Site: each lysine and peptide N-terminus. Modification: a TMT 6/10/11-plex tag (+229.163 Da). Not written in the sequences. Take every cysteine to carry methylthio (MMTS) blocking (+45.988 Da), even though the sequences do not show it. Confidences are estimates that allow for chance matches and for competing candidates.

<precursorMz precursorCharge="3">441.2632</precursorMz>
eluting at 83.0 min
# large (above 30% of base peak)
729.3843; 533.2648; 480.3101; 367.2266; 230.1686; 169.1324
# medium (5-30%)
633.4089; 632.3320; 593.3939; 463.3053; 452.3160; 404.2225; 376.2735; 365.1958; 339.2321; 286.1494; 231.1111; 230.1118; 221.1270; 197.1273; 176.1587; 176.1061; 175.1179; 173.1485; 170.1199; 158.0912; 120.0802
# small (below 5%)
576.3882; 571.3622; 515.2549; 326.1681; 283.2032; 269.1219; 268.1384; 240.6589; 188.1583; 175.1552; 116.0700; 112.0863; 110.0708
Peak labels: 175.12 y1 +R, 404.22 y3 +TQ, 533.26 y4 +E, 632.33 y5 +V, 729.38 y6 +P, 365.20 y6^2, 367.23 b1 +H, 480.31 b2 +L, 240.66 b2^2, 593.39 b3 +L, 158.09 y1-17, 286.15 y2-17, 515.25 y4-18, 339.23 a1, 452.32 a2, 169.13 internal PV-28, 197.13 internal PV, 230.11 internal TQ, 326.17 internal PVE, 110.07 imm H, 112.09 imm R-17, 230.17 cleaved tag
Hits:
1. HLLPVETQR | confident, 99%
Modifications: only the fixed ones; Calculated mass: 1320.7717 Da; Matched intensity: 80%; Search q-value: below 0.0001; Precursor neutral mass: 1320.768 Da; Stretches of unproven order: T7-Q8

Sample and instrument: The study covers Mus musculus and Rattus norvegicus. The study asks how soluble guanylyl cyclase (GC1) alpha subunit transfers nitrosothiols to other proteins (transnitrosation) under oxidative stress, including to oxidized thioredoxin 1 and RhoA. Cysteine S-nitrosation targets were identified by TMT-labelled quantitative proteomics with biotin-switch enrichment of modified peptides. Proteins digested with trypsin, TMT 10-plex labelled, pooled, high-pH RP fractionated; biotinylated (formerly S-nitrosated) peptides enriched by avidin affinity; nano-LC C18 on Orbitrap, data-dependent CID MS/MS. The proteins had been digested by trypsin. Instrument for these spectra: Q Exactive HF.